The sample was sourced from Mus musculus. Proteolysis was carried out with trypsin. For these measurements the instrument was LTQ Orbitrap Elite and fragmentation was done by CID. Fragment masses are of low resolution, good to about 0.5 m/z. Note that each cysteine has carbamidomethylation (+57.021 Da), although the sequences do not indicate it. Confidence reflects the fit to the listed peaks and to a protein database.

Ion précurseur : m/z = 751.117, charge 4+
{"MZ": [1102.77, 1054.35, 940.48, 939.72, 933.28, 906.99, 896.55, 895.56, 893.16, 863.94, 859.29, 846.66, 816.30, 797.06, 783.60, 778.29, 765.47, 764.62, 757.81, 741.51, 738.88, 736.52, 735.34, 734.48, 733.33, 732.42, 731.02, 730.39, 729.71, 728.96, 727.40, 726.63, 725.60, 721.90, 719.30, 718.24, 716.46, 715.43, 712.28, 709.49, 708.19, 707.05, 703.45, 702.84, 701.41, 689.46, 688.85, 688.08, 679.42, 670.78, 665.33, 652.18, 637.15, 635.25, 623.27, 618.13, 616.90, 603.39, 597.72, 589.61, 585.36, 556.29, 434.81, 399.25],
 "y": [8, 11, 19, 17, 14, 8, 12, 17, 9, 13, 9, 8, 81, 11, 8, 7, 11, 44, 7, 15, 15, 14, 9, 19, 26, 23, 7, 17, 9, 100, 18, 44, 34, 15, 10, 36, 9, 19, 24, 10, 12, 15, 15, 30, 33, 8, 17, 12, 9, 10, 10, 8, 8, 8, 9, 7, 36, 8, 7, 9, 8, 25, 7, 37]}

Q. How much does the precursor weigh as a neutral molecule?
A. The m/z less the proton mass (1.00728), all multiplied by 4, is 3000.439 Da.

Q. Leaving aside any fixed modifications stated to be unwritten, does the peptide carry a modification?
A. Yes, the peptide is modified: phosphorylation on S12 and phosphorylation on S16.

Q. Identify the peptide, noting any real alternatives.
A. ALELEPLELEGS[Phospho]LAGS[Phospho]PPGLAPPPPPHR [99%]

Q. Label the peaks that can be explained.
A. y7++ or a4 at 399.25; y8++ at 434.81; b5 at 556.29; y5-H2O at 585.36; y5 at 603.39; y12++ at 616.90; b6-H2O at 635.25; precursor-H3PO4++++ at 726.63; y14++ at 728.96; y15++ at 764.62; y23+++ at 816.30; b8 at 895.56; b8 13C at 896.55; y18++ or b18-H3PO4++ at 933.28; y20++ or b21-H3PO4++ at 1054.35

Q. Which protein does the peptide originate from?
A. Proline-rich protein 7 (Prr7, Q3V0I2), residues 53 to 80.

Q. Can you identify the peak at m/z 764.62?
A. That's y15++ at m/z 764.62, in other words the last 15 residues (AGSPPGLAPPPPPHR), charge 2+.